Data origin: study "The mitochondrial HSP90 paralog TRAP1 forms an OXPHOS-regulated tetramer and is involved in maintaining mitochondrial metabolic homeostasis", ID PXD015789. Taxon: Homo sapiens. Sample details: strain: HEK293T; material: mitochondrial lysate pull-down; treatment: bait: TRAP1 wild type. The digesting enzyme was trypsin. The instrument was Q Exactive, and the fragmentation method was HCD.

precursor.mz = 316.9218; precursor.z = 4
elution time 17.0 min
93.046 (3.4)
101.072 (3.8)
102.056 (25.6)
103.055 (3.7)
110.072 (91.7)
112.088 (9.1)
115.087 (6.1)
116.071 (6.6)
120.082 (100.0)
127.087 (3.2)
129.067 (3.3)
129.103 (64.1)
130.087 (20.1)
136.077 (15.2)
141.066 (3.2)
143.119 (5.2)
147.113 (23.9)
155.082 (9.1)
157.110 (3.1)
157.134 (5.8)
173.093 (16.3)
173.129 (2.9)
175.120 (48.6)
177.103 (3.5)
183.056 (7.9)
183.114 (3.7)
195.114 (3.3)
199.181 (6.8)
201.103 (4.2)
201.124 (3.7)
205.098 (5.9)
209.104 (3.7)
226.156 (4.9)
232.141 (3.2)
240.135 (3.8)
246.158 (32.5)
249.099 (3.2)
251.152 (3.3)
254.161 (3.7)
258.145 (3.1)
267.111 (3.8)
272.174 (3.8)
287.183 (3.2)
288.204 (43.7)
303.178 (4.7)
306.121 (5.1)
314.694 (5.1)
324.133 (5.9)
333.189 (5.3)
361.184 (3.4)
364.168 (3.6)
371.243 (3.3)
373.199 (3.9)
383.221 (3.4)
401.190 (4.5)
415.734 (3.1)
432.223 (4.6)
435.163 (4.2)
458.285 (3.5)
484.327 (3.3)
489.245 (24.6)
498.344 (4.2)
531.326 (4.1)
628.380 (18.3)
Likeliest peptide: IAEGEHPKDIR, probability 0.99
Modifications: none
Calculated monoisotopic mass: 1263.6571 Da
Cleavages seen: 5 of 10
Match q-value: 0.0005
From protein: Dolichyl-diphosphooligosaccharide--protein glycosyltransferase subunit STT3B (STT3B, Q8TCJ2)
Position in protein: 681-691
Measured neutral mass: 1263.658 Da
Order not fixed by the main ion series: I1-E5, K8-D9
Explained peaks:
93.046 (3.4) [?]
101.072 (3.8) [?]
102.056 (25.6) [imm(E)]
103.055 (3.7) [?]
110.072 (91.7) [imm(H)]
112.088 (9.1) [imm(R-NH3)]
115.087 (6.1) [?]
116.071 (6.6) [?]
120.082 (100.0) [?]
127.087 (3.2) [?]
129.067 (3.3) [?]
129.103 (64.1) [?]
130.087 (20.1) [?]
136.077 (15.2) [?]
141.066 (3.2) [?]
143.119 (5.2) [?]
147.113 (23.9) [?]
155.082 (9.1) [?]
157.110 (3.1) [y1-H2O]
157.134 (5.8) [a2]
173.093 (16.3) [?]
173.129 (2.9) [?]
175.120 (48.6) [y1]
177.103 (3.5) [?]
183.056 (7.9) [?]
183.114 (3.7) [?]
195.114 (3.3) [?]
199.181 (6.8) [?]
201.103 (4.2) [?]
201.124 (3.7) [?]
205.098 (5.9) [?]
209.104 (3.7) [?]
226.156 (4.9) [?]
232.141 (3.2) [?]
240.135 (3.8) [?]
246.158 (32.5) [?]
249.099 (3.2) [?]
251.152 (3.3) [?]
254.161 (3.7) [?]
258.145 (3.1) [?]
267.111 (3.8) [?]
272.174 (3.8) [?]
287.183 (3.2) [?]
288.204 (43.7) [y2]
303.178 (4.7) [?]
306.121 (5.1) [int(GEH-H2O)]
314.694 (5.1) [y5^2+]
324.133 (5.9) [int(GEH)]
333.189 (5.3) [?]
361.184 (3.4) [?]
364.168 (3.6) [?]
371.243 (3.3) [?]
373.199 (3.9) [?]
383.221 (3.4) [y6^2+]
401.190 (4.5) [?]
415.734 (3.1) [?]
432.223 (4.6) [?]
435.163 (4.2) [?]
458.285 (3.5) [?]
484.327 (3.3) [?]
489.245 (24.6) [b9^2+]
498.344 (4.2) [?]
531.326 (4.1) [y4]
628.380 (18.3) [y5]